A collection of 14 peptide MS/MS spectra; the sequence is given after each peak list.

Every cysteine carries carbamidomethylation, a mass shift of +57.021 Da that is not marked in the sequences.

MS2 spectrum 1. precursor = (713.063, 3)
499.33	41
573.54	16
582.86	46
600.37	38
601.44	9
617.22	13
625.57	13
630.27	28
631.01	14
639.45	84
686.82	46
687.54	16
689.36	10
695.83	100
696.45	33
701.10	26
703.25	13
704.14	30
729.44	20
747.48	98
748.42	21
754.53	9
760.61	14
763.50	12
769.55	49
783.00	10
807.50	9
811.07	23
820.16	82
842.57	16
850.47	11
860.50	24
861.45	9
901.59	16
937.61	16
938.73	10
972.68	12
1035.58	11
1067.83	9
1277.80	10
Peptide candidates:
  LTLGGQHSLQELLFTPVQR | 90%
Neutral mass: 2136.167 Da
Fragment ions: 499.33 -> y4, 582.86 -> b11++, 600.37 -> y5, 601.44 -> y5 M+1, 639.45 -> b12++, 686.82 -> b13-H2O++, 689.36 -> b7-H2O, 695.83 -> b13++, 729.44 -> y6-H2O, 747.48 -> y6, 748.42 -> y6 M+1, 760.61 -> b14-H2O++, 769.55 -> b14++, 811.07 -> b15-H2O++, 820.16 -> b15++, 842.57 -> y7-H2O, 860.50 -> y7, 861.45 -> y7 M+1, 1035.58 -> b10, 1277.80 -> b12

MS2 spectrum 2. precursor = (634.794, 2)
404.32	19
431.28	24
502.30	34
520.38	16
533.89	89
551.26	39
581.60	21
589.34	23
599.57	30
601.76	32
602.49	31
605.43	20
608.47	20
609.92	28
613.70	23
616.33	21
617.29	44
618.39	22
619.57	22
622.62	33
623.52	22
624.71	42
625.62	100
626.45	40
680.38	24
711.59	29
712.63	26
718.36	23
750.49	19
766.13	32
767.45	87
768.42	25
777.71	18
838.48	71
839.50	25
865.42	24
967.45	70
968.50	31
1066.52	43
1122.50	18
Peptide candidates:
  AMVEASEFEQK | 99%
Neutral mass: 1267.573 Da
Fragment ions: 404.32 -> y3, 431.28 -> b4, 502.30 -> b5, 533.89 -> y9++, 551.26 -> y4, 589.34 -> b6, 599.57 -> y10++, 625.62 -> p-H2O++, 680.38 -> y5, 718.36 -> b7, 767.45 -> y6, 768.42 -> y6 M+1, 838.48 -> y7, 839.50 -> y7 M+1, 865.42 -> b8, 967.45 -> y8, 968.50 -> y8 M+1, 1066.52 -> y9, 1122.50 -> b10

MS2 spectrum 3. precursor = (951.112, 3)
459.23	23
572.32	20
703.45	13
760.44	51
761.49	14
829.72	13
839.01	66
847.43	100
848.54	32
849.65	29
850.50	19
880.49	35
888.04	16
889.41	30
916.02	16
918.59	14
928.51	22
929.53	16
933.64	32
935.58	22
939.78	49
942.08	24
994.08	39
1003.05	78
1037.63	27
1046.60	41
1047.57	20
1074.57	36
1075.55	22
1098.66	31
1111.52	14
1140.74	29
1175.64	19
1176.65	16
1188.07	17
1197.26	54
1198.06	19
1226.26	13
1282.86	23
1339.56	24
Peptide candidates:
  ITNDAREDEM(ox)EENLTQVSGMLGNLR | 90%
Neutral mass: 2850.314 Da
Fragment ions: 459.23 -> y4, 572.32 -> y5, 703.45 -> y6, 760.44 -> y7, 761.49 -> y7 M+1, 839.01 -> b14++, 847.43 -> y8, 848.54 -> y8 M+1, 880.49 -> b15-H2O++, 889.41 -> b15++, 928.51 -> y9-H2O, 994.08 -> b17-H2O++, 1003.05 -> b17++, 1037.63 -> b18-H2O++, 1046.60 -> b18++, 1074.57 -> y10, 1075.55 -> y10 M+1, 1140.74 -> b20++, 1175.64 -> y11, 1176.65 -> y11 M+1, 1188.07 -> b21-H2O++, 1197.26 -> b21++, 1282.86 -> b23++, 1339.56 -> b24++

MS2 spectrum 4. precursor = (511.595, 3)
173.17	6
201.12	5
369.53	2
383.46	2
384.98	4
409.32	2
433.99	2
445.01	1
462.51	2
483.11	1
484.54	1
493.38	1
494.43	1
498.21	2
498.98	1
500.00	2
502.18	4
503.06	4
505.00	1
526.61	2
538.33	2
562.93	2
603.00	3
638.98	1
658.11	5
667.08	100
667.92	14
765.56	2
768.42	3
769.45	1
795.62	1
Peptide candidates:
  SLGATHVVTEEFSR | 90%
Neutral mass: 1531.763 Da
Fragment ions: 173.17 -> a2, 201.12 -> b2, 383.46 -> b8++, 384.98 -> y6++, 538.33 -> y4, 603.00 -> y10++, 658.11 -> y12-H2O++, 667.08 -> y12++, 768.42 -> y6, 769.45 -> y6 M+1

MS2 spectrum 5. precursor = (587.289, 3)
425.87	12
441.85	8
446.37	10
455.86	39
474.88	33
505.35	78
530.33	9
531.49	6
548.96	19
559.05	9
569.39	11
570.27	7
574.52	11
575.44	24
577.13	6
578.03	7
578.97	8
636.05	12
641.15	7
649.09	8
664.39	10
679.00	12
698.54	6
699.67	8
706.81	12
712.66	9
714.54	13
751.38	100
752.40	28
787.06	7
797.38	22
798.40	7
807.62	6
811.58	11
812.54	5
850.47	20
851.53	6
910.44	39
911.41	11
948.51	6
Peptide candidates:
  NPNEVENLVSSMLGEK | 90%
Neutral mass: 1758.845 Da
Fragment ions: 425.87 -> y8++, 446.37 -> y4, 455.86 -> b8++, 505.35 -> b9++, 530.33 -> y10-H2O++, 548.96 -> b10++, 664.39 -> y6, 714.54 -> b13++, 751.38 -> y7, 752.40 -> y7 M+1, 797.38 -> b7, 807.62 -> b15++, 850.47 -> y8, 851.53 -> y8 M+1, 910.44 -> b8, 911.41 -> b8 M+1

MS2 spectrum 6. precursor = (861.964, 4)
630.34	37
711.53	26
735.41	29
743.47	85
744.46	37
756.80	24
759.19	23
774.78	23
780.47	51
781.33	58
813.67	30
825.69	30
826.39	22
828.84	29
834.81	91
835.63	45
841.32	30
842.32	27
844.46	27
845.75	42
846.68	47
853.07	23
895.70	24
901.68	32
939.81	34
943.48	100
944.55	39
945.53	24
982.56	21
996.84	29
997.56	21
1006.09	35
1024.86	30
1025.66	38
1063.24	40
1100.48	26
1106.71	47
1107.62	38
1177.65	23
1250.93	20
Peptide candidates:
  M(ox)KDVLQITPHEIKDTLIEM(ox)AYSLIEAGLIK | 90%
Neutral mass: 3443.827 Da
Fragment ions: 630.34 -> y6, 711.53 -> b12++, 743.47 -> y7, 744.46 -> y7 M+1, 780.47 -> b20+++, 826.39 -> b7-H2O, 844.46 -> b7, 901.68 -> b23+++, 943.48 -> y9, 944.55 -> y9 M+1, 996.84 -> b17++, 1006.09 -> b26+++, 1106.71 -> y10, 1107.62 -> y10 M+1, 1177.65 -> y11, 1250.93 -> y22++

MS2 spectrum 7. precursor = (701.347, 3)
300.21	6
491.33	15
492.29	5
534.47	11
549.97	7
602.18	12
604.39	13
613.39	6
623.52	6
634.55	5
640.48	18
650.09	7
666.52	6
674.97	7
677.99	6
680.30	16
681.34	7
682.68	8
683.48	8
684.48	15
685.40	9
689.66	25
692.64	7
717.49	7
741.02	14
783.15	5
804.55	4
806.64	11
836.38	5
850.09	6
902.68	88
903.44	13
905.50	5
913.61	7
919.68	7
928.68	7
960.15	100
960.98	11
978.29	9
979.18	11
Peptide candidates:
  FVCLCPGFTDTSLLSSGLK | 90%
Neutral mass: 2101.019 Da
Fragment ions: 300.21 -> y3-NH3, 491.33 -> y5, 492.29 -> y5 M+1, 604.39 -> y6, 650.09 -> b11++, 680.30 -> b5, 681.34 -> b5 M+1, 684.48 -> b12-H2O++, 717.49 -> y7, 741.02 -> b13-H2O++, 804.55 -> y8, 806.64 -> b14++, 850.09 -> b15++, 905.50 -> y9, 928.68 -> y17++, 978.29 -> y18++ or b18++

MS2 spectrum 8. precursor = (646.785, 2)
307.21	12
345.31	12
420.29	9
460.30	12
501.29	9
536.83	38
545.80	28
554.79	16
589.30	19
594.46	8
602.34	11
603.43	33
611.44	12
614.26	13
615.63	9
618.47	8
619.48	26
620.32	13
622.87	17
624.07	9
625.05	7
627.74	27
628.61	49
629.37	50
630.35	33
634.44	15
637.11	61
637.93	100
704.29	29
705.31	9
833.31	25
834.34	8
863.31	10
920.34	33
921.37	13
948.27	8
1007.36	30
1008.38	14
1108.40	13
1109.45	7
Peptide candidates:
  SPTSSEDEDGIR | 99%
Neutral mass: 1291.555 Da
Fragment ions: 345.31 -> y3, 460.30 -> y4 or b5, 554.79 -> y10++, 589.30 -> y5 or b6, 594.46 -> y11-H2O++, 603.43 -> y11++, 637.93 -> p-H2O++, 704.29 -> y6 or b7, 833.31 -> y7 or b8, 920.34 -> y8, 921.37 -> y8 M+1, 948.27 -> b9, 1007.36 -> y9, 1008.38 -> y9 M+1, 1108.40 -> y10, 1109.45 -> y10 M+1

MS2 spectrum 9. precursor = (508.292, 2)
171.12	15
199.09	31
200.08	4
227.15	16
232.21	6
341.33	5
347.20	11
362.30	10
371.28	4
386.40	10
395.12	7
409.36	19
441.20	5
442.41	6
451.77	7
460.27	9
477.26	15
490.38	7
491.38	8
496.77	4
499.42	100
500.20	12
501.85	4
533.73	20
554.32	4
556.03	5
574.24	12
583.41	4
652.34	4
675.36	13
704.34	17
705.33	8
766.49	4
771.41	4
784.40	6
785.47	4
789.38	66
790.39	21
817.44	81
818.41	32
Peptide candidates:
  VVIDNLSQK | 90%
Neutral mass: 1014.569 Da
Fragment ions: 171.12 -> a2, 199.09 -> b2, 362.30 -> y3, 409.36 -> y7++ or b4-H2O, 499.42 -> p-H2O++, 704.34 -> y6, 705.33 -> y6 M+1, 817.44 -> y7, 818.41 -> y7 M+1

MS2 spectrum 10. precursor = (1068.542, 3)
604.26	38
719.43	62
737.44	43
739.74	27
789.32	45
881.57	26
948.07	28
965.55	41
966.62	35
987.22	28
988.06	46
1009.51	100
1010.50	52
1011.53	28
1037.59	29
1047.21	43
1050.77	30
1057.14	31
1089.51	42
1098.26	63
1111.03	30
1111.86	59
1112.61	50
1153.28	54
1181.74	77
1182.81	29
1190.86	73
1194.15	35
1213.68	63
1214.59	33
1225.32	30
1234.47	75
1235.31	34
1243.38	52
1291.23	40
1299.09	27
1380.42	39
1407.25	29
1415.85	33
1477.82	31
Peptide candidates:
  VVVYYLSGQPEEIVVDSLTFFVDGTANNK | 90%
Neutral mass: 3202.604 Da
Fragment ions: 604.26 -> y6, 719.43 -> y7, 737.44 -> b6, 739.74 -> b13++, 789.32 -> b14++, 881.57 -> b8, 965.55 -> y9, 987.22 -> b18-H2O++, 1009.51 -> b9, 1010.50 -> b9 M+1, 1037.59 -> b19-H2O++, 1098.26 -> y20++, 1111.03 -> b20-H2O++, 1190.86 -> y22++, 1213.68 -> y11, 1214.59 -> y11 M+1, 1225.32 -> y23-H2O++, 1234.47 -> y23++ or b22-H2O++, 1243.38 -> b22++, 1477.82 -> b13

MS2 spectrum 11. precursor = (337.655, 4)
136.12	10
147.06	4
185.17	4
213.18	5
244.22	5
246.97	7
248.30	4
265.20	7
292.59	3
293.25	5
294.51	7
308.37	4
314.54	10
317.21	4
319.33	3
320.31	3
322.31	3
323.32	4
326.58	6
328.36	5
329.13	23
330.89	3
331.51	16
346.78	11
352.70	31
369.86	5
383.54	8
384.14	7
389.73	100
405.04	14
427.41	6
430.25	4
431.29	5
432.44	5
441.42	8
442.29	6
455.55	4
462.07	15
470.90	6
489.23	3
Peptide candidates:
  YEDSDHVAHFK | 98%
Neutral mass: 1346.591 Da
Fragment ions: 136.12 -> Y immonium, 265.20 -> a2, 293.25 -> b2, 314.54 -> y8+++, 389.73 -> y10-H2O+++, 431.29 -> y3, 462.07 -> y8-H2O++

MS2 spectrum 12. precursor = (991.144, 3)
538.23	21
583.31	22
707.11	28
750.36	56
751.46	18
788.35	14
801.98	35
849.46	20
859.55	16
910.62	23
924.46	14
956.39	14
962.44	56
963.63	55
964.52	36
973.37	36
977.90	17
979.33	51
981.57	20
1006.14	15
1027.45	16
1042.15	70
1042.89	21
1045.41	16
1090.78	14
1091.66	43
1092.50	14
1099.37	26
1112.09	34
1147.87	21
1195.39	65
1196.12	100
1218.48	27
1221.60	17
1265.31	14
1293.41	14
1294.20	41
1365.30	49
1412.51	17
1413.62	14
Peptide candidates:
  EAGQGSFLVRPSENSPGNYSLFVLCDK | 90%
Neutral mass: 2970.410 Da
Fragment ions: 707.11 -> y12++, 750.36 -> y13++, 924.46 -> y25+++, 981.57 -> y8, 1027.45 -> b10-H2O, 1042.15 -> y18++, 1045.41 -> b10, 1091.66 -> y19++, 1221.60 -> y21++, 1265.31 -> y22++, 1412.51 -> y12, 1413.62 -> y12 M+1

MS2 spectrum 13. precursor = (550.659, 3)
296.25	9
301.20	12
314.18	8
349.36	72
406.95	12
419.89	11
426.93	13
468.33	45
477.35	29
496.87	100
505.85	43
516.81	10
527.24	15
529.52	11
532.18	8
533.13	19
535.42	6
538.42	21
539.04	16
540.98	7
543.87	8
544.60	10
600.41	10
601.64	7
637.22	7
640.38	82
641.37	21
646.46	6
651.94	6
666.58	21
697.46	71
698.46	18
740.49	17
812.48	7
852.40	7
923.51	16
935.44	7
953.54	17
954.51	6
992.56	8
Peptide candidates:
  YHLIIPTDPGLAVLK | 99%
Neutral mass: 1648.955 Da
Fragment ions: 301.20 -> b2, 349.36 -> y7++, 406.95 -> y8++, 419.89 -> b7++, 468.33 -> b8-H2O++, 477.35 -> b8++, 505.85 -> y10++, 516.81 -> b9-H2O++, 527.24 -> b4, 600.41 -> y6, 640.38 -> b5, 641.37 -> b5 M+1, 646.46 -> b12++, 666.58 -> y13-H2O++, 697.46 -> y7, 698.46 -> y7 M+1, 812.48 -> y8, 935.44 -> b8-H2O, 953.54 -> b8, 954.51 -> b8 M+1, 992.56 -> y10-H2O

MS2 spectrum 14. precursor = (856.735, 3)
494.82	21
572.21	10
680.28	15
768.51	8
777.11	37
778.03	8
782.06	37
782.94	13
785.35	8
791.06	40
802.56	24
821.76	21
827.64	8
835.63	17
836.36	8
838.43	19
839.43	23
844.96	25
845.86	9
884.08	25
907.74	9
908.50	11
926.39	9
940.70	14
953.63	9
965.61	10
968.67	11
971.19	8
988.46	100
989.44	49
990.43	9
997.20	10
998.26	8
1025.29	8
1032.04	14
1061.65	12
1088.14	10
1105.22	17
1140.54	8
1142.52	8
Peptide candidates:
  GSNTSELIFEDCKVPAENMLGEK | 90%
Neutral mass: 2567.183 Da
Fragment ions: 494.82 -> y9++, 782.06 -> b14-H2O++, 785.35 -> b8-NH3, 791.06 -> b14++, 839.43 -> b15++, 884.08 -> y15++, 940.70 -> y16++, 988.46 -> y9, 989.44 -> y9 M+1, 997.20 -> y17++, 1061.65 -> y18++, 1105.22 -> y19++

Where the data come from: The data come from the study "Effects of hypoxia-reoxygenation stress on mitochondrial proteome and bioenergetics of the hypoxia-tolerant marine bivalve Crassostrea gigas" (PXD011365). Origin (species): Magallana gigas. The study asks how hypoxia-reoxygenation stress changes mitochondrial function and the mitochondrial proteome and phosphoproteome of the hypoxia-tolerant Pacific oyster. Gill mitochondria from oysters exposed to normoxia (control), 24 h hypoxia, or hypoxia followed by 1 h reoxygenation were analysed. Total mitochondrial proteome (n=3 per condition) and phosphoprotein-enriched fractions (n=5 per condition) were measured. The protein sample was treated with trypsin for digestion. The fragment scans are low resolution (about ±0.5 m/z).